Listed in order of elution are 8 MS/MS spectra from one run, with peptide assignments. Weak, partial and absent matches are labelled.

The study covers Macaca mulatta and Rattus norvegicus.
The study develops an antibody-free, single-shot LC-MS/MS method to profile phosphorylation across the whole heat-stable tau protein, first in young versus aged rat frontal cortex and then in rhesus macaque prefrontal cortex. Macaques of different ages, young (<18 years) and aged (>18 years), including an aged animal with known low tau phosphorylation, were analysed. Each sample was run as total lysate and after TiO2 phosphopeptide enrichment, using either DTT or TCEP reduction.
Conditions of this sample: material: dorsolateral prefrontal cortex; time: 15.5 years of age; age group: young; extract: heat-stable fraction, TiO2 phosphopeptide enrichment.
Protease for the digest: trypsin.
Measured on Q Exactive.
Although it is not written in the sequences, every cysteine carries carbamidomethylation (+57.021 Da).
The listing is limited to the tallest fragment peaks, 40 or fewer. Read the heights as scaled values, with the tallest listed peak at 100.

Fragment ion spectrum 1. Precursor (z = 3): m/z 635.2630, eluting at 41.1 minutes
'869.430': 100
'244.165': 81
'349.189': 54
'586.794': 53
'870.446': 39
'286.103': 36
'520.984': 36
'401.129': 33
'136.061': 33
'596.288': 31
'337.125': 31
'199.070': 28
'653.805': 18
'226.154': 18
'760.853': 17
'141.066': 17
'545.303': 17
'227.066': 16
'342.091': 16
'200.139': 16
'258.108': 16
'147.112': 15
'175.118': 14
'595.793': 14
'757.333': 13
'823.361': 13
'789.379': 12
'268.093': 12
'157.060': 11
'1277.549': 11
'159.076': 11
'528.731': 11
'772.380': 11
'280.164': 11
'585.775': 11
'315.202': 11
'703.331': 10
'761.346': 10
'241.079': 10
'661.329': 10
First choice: SS[+79.9663]EDVDGQHPAQEEAPK 50% or S[+79.9663]SEDVDGQHPAQEEAPK 50%
Observed mass: 1902.767 Da
Peak identities for the first candidate:
'869.430': 100 [y8]
'244.165': 81 [y2]
'349.189': 54 [?]
'586.794': 53 [?]
'870.446': 39 [?]
'286.103': 36 [b3-H3PO4]
'520.984': 36 [?]
'401.129': 33 [b4-H3PO4]
'136.061': 33 [?]
'596.288': 31 [y11²⁺]
'337.125': 31 [?]
'199.070': 28 [?]
'653.805': 18 [y12²⁺]
'226.154': 18 [y2-H2O]
'760.853': 17 [y14²⁺]
'141.066': 17 [?]
'545.303': 17 [?]
'227.066': 16 [?]
'342.091': 16 [?]
'200.139': 16 [?]
'258.108': 16 [int(QE)]
'147.112': 15 [y1]
'175.118': 14 [?]
'595.793': 14 [?]
'757.333': 13 [?]
'823.361': 13 [?]
'789.379': 12 [?]
'268.093': 12 [?]
'157.060': 11 [b2-H3PO4]
'1277.549': 11 [?]
'159.076': 11 [?]
'528.731': 11 [?]
'772.380': 11 [y7]
'280.164': 11 [?]
'585.775': 11 [?]
'315.202': 11 [y3]
'703.331': 10 [y13²⁺]
'761.346': 10 [?]
'241.079': 10 [?]
'661.329': 10 [?]

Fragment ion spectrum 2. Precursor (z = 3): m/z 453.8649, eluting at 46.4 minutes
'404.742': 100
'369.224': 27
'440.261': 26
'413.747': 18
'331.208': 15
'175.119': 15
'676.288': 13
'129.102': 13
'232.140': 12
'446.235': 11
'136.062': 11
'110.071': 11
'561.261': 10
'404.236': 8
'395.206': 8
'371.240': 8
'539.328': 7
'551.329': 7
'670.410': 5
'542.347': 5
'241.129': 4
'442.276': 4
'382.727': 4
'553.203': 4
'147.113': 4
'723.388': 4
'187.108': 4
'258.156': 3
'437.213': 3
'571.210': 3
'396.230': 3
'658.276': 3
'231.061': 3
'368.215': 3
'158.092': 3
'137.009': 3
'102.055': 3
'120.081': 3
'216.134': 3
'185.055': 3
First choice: KSS[+79.9663]TSIDDDVGR 60% or KSSTS[+79.9663]IDDDVGR 15% or KSST[+79.9663]SIDDDVGR 15%
Observed mass: 1358.573 Da
Peak identities for the first candidate:
'404.742': 100 [?]
'369.224': 27 [?]
'440.261': 26 [?]
'413.747': 18 [?]
'331.208': 15 [y3]
'175.119': 15 [y1]
'676.288': 13 [y6]
'129.102': 13 [?]
'232.140': 12 [y2]
'446.235': 11 [y4]
'136.062': 11 [?]
'110.071': 11 [?]
'561.261': 10 [y5]
'404.236': 8 [?]
'395.206': 8 [?]
'371.240': 8 [?]
'539.328': 7 [?]
'551.329': 7 [?]
'670.410': 5 [?]
'542.347': 5 [?]
'241.129': 4 [?]
'442.276': 4 [?]
'382.727': 4 [?]
'553.203': 4 [b5-H2O]
'147.113': 4 [?]
'723.388': 4 [?]
'187.108': 4 [?]
'258.156': 3 [?]
'437.213': 3 [?]
'571.210': 3 [b5]
'396.230': 3 [?]
'658.276': 3 [y6-H2O]
'231.061': 3 [?]
'368.215': 3 [?]
'158.092': 3 [y1-NH3]
'137.009': 3 [?]
'102.055': 3 [?]
'120.081': 3 [?]
'216.134': 3 [b2]
'185.055': 3 [?]

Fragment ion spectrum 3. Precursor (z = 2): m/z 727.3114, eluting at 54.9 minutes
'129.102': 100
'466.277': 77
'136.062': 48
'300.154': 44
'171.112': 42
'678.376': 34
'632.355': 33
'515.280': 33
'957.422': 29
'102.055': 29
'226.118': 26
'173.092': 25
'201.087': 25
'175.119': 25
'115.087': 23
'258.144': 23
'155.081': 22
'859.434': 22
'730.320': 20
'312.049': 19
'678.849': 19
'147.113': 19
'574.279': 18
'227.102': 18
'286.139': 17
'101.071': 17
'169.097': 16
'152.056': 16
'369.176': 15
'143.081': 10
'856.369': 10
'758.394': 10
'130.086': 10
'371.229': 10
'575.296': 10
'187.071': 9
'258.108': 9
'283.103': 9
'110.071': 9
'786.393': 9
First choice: LGEVTGS[+79.9663]PS[+79.9663]PPPR 85% or LGEVT[+79.9663]GSPS[+79.9663]PPPR 15%
Calculated monoisotopic mass: 1452.6051 Da; Error: +2.1 ppm; Protein: Sorbin and SH3 domain containing 2 (SORBS2, A0A5F7ZCW2); Observed mass: 1452.608 Da
Peak identities for the first candidate:
'129.102': 100 [?]
'466.277': 77 [y4]
'136.062': 48 [?]
'300.154': 44 [b3]
'171.112': 42 [b2]
'678.376': 34 [?]
'632.355': 33 [y6-H3PO4]
'515.280': 33 [?]
'957.422': 29 [y9-H3PO4]
'102.055': 29 [Imm-E]
'226.118': 26 [?]
'173.092': 25 [?]
'201.087': 25 [?]
'175.119': 25 [y1]
'115.087': 23 [?]
'258.144': 23 [int(VTG)]
'155.081': 22 [?]
'859.434': 22 [?]
'730.320': 20 [y6]
'312.049': 19 [?]
'678.849': 19 [?]
'147.113': 19 [?]
'574.279': 18 [?]
'227.102': 18 [?]
'286.139': 17 [int(GEV)]
'101.071': 17 [?]
'169.097': 16 [?]
'152.056': 16 [?]
'369.176': 15 [?]
'143.081': 10 [?]
'856.369': 10 [y8-H3PO4]
'758.394': 10 [?]
'130.086': 10 [?]
'371.229': 10 [?]
'575.296': 10 [?]
'187.071': 9 [?]
'258.108': 9 [?]
'283.103': 9 [?]
'110.071': 9 [?]
'786.393': 9 [?]

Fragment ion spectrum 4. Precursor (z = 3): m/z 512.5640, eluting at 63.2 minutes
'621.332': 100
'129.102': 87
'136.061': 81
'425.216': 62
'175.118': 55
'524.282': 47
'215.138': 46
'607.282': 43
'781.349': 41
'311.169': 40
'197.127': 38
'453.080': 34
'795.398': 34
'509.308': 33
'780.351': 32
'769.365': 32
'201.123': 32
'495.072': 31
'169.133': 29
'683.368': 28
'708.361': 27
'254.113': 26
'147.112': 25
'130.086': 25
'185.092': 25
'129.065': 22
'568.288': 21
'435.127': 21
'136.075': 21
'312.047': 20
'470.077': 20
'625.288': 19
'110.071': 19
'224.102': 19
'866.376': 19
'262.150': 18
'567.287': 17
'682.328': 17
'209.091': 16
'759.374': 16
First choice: STSQGS[+79.9663]ISSPVYSR 30% or S[+79.9663]TSQGSISSPVYSR 25% or STS[+79.9663]QGSISSPVYSR 25% or ST[+79.9663]SQGSISSPVYSR 15%
Observed mass: 1534.670 Da
Peak identities for the first candidate:
'621.332': 100 [y5]
'129.102': 87 [?]
'136.061': 81 [?]
'425.216': 62 [y3]
'175.118': 55 [y1]
'524.282': 47 [y4]
'215.138': 46 [?]
'607.282': 43 [?]
'781.349': 41 [?]
'311.169': 40 [y5²⁺]
'197.127': 38 [?]
'453.080': 34 [?]
'795.398': 34 [y7]
'509.308': 33 [?]
'780.351': 32 [?]
'769.365': 32 [?]
'201.123': 32 [?]
'495.072': 31 [?]
'169.133': 29 [?]
'683.368': 28 [?]
'708.361': 27 [y6]
'254.113': 26 [?]
'147.112': 25 [?]
'130.086': 25 [?]
'185.092': 25 [?]
'129.065': 22 [?]
'568.288': 21 [?]
'435.127': 21 [?]
'136.075': 21 [Imm-Y]
'312.047': 20 [?]
'470.077': 20 [?]
'625.288': 19 [?]
'110.071': 19 [?]
'224.102': 19 [?]
'866.376': 19 [?]
'262.150': 18 [y2]
'567.287': 17 [?]
'682.328': 17 [?]
'209.091': 16 [?]
'759.374': 16 [?]

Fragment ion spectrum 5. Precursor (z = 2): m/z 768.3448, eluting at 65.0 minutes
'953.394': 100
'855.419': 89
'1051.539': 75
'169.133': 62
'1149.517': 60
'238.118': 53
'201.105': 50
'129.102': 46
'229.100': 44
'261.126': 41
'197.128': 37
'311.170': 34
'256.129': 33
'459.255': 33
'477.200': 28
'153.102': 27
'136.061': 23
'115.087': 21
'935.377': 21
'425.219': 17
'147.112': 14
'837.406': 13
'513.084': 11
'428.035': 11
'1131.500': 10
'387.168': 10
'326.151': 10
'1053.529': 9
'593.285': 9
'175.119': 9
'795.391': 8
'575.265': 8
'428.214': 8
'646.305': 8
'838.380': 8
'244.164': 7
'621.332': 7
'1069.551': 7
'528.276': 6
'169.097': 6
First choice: ASPMPVPTES[+79.9663]PSQK 90%
Calculated monoisotopic mass: 1534.6739 Da; Error: +0.8 ppm; Observed mass: 1534.675 Da
Peak identities:
'953.394': 100 [y8]
'855.419': 89 [y8-H3PO4]
'1051.539': 75 [y10-H3PO4]
'169.133': 62 [int(PV-CO)]
'1149.517': 60 [y10]
'238.118': 53 [b3-H2O]
'201.105': 50 [int(PM-CO)]
'129.102': 46 [y1-H2O]
'229.100': 44 [int(PM)]
'261.126': 41 [?]
'197.128': 37 [int(PV)]
'311.170': 34 [?]
'256.129': 33 [b3]
'459.255': 33 [y4]
'477.200': 28 [y8²⁺]
'153.102': 27 [?]
'136.061': 23 [?]
'115.087': 21 [?]
'935.377': 21 [y8-H2O]
'425.219': 17 [int(PMPV)]
'147.112': 14 [y1]
'837.406': 13 [?]
'513.084': 11 [?]
'428.035': 11 [?]
'1131.500': 10 [y10-H2O]
'387.168': 10 [b4]
'326.151': 10 [int(PMP)]
'1053.529': 9 [?]
'593.285': 9 [?]
'175.119': 9 [?]
'795.391': 8 [?]
'575.265': 8 [y10²⁺]
'428.214': 8 [y8-H3PO4²⁺]
'646.305': 8 [?]
'838.380': 8 [?]
'244.164': 7 [?]
'621.332': 7 [?]
'1069.551': 7 [?]
'528.276': 6 [y5-H3PO4]
'169.097': 6 [?]

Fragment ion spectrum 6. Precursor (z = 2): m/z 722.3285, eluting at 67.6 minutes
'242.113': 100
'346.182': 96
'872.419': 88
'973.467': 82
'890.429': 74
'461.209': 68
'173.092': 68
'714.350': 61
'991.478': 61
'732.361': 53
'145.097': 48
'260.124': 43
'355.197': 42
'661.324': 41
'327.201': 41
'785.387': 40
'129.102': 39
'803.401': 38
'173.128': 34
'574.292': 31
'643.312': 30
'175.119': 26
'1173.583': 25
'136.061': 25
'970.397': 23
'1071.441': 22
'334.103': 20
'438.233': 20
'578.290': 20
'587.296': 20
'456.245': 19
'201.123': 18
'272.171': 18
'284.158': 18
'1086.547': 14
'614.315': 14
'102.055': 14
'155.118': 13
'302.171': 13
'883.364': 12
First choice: TASLTSAAS[+79.9663]IDGNR 75% or TASLTS[+79.9663]AASIDGNR 20%
Observed mass: 1442.642 Da
Peak identities for the first candidate:
'242.113': 100 [b3-H2O]
'346.182': 96 [y3]
'872.419': 88 [y9-H3PO4]
'973.467': 82 [y10-H3PO4]
'890.429': 74 [?]
'461.209': 68 [y4]
'173.092': 68 [b2]
'714.350': 61 [y7-H3PO4]
'991.478': 61 [?]
'732.361': 53 [?]
'145.097': 48 [a2]
'260.124': 43 [b3]
'355.197': 42 [b4-H2O]
'661.324': 41 [?]
'327.201': 41 [?]
'785.387': 40 [y8-H3PO4]
'129.102': 39 [?]
'803.401': 38 [?]
'173.128': 34 [int(SL-CO)]
'574.292': 31 [y5]
'643.312': 30 [y6-H3PO4]
'175.119': 26 [y1]
'1173.583': 25 [y12-H3PO4]
'136.061': 25 [?]
'970.397': 23 [y9]
'1071.441': 22 [y10]
'334.103': 20 [?]
'438.233': 20 [?]
'578.290': 20 [?]
'587.296': 20 [y12-H3PO4²⁺]
'456.245': 19 [b5-H2O]
'201.123': 18 [int(SL)]
'272.171': 18 [?]
'284.158': 18 [int(SLT-H2O)]
'1086.547': 14 [y11-H3PO4]
'614.315': 14 [b7-H2O]
'102.055': 14 [?]
'155.118': 13 [?]
'302.171': 13 [int(SLT)]
'883.364': 12 [y8]

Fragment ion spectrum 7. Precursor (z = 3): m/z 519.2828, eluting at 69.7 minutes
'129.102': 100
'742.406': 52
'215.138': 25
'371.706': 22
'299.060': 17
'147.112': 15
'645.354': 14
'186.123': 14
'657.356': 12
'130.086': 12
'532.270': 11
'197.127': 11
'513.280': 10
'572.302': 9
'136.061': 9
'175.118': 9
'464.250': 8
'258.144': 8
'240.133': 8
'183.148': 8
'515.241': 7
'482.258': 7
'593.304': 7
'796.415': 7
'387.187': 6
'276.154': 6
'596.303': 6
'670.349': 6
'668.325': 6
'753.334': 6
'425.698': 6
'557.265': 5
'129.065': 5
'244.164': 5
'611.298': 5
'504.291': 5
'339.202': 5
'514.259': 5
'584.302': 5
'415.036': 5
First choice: EIKEEGKPLQQEK 99%
Calculated monoisotopic mass: 1554.8253 Da; Error: +0.8 ppm; Observed mass: 1554.827 Da
Peak identities:
'129.102': 100 [y1-H2O]
'742.406': 52 [y6]
'215.138': 25 [a2]
'371.706': 22 [y6²⁺]
'299.060': 17 [?]
'147.112': 15 [y1]
'645.354': 14 [y5]
'186.123': 14 [int(GK)]
'657.356': 12 [y11²⁺]
'130.086': 12 [y1-NH3]
'532.270': 11 [y4]
'197.127': 11 [?]
'513.280': 10 [parent-H2O³⁺]
'572.302': 9 [?]
'136.061': 9 [?]
'175.118': 9 [?]
'464.250': 8 [?]
'258.144': 8 [y2-H2O]
'240.133': 8 [?]
'183.148': 8 [?]
'515.241': 7 [y4-NH3]
'482.258': 7 [b4-H2O]
'593.304': 7 [y10²⁺]
'796.415': 7 [b7-H2O]
'387.187': 6 [y3-NH3]
'276.154': 6 [y2]
'596.303': 6 [int(PLQQE)]
'670.349': 6 [?]
'668.325': 6 [b6-H2O]
'753.334': 6 [?]
'425.698': 6 [?]
'557.265': 5 [?]
'129.065': 5 [?]
'244.164': 5 [?]
'611.298': 5 [b5-H2O]
'504.291': 5 [?]
'339.202': 5 [int(PLQ)]
'514.259': 5 [y4-H2O]
'584.302': 5 [y10-H2O²⁺]
'415.036': 5 [?]

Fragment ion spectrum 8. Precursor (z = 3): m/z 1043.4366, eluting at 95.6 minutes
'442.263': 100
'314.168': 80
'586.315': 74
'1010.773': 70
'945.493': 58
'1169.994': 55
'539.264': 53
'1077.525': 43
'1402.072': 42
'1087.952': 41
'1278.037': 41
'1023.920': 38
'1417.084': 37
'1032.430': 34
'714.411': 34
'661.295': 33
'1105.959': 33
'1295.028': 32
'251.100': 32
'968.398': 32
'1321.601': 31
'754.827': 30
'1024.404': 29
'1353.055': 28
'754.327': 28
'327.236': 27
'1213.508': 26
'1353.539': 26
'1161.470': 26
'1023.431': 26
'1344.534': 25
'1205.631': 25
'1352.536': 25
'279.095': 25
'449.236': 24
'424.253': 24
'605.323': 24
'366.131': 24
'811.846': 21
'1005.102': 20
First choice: KVVDYSQFQES[+79.9663]DDADEDYGRDSGPPTK 85% or KVVDYS[+79.9663]QFQESDDADEDYGRDSGPPTK 10%
Calculated monoisotopic mass: 3127.2932 Da; Error: -1.7 ppm; Observed mass: 3127.288 Da
Peak identities for the first candidate:
'442.263': 100 [b4]
'314.168': 80 [int(VVD)]
'586.315': 74 [y6]
'1010.773': 70 [parent-H3PO4³⁺]
'945.493': 58 [?]
'1169.994': 55 [y21-H3PO4²⁺]
'539.264': 53 [y10²⁺]
'1077.525': 43 [y10]
'1402.072': 42 [y25-H3PO4²⁺]
'1087.952': 41 [?]
'1278.037': 41 [?]
'1023.920': 38 [?]
'1417.084': 37 [?]
'1032.430': 34 [y19-H3PO4²⁺]
'714.411': 34 [?]
'661.295': 33 [y12²⁺]
'1105.959': 33 [y20-H3PO4²⁺]
'1295.028': 32 [b23-H3PO4²⁺]
'251.100': 32 [int(YS)]
'968.398': 32 [y18-H3PO4²⁺]
'1321.601': 31 [y12]
'754.827': 30 [y14²⁺ iso1]
'1024.404': 29 [?]
'1353.055': 28 [?]
'754.327': 28 [y14²⁺]
'327.236': 27 [b3]
'1213.508': 26 [y22-H3PO4²⁺]
'1353.539': 26 [?]
'1161.470': 26 [?]
'1023.431': 26 [?]
'1344.534': 25 [?]
'1205.631': 25 [?]
'1352.536': 25 [y24-H3PO4²⁺]
'279.095': 25 [int(DY)]
'449.236': 24 [?]
'424.253': 24 [b4-H2O]
'605.323': 24 [b5]
'366.131': 24 [?]
'811.846': 21 [y15²⁺]
'1005.102': 20 [?]